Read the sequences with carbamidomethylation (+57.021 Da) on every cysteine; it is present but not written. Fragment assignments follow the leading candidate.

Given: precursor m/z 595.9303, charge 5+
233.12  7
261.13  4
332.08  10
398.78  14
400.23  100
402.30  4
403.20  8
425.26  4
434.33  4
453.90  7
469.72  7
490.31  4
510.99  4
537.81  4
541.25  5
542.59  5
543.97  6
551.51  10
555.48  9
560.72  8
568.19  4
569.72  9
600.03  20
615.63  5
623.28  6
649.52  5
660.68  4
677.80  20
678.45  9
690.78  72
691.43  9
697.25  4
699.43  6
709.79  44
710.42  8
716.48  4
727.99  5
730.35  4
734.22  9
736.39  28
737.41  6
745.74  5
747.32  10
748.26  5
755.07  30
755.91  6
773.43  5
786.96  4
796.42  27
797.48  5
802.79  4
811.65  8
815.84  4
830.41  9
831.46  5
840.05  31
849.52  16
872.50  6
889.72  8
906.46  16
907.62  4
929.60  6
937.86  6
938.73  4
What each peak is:
699.43: y6
796.42: y7
398.78: y7++
551.51: y10++
600.03: y11++
677.80: y13++
734.22: y14++
690.78: y19+++
709.79: y20+++
623.28: b6
736.39: b7
849.52: b8
906.46: b9
755.07: b14++
811.65: b15++
840.05: b16++
889.72: b17++ or y25+++
737.41: b7 iso1
797.48: y7 iso1
907.62: b9 iso1
Assignment: VPLPSEILGPVDQYLGVPYAAPPIGEKR (0.99)
Mods: none; Molecular formula: C139H219N33O39; Calculated monoisotopic mass: 2974.6168 Da; Error: -0.6 ppm; Matched intensity: 52%; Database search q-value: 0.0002; Precursor neutral mass: 2974.615 Da; Residues the ladder does not order: V1-E6, P10-Y14, Y19-A21, P23-R28

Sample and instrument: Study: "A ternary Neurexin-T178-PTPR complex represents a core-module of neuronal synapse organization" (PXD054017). The study covers Mus musculus and Rattus norvegicus. Conditions of this sample: material: brain membrane fraction; treatment: affinity purification with anti-GBRA1; method: Orbitrap Elite, CID top10. Protease used: trypsin. Fragment tolerance: 0.5 m/z.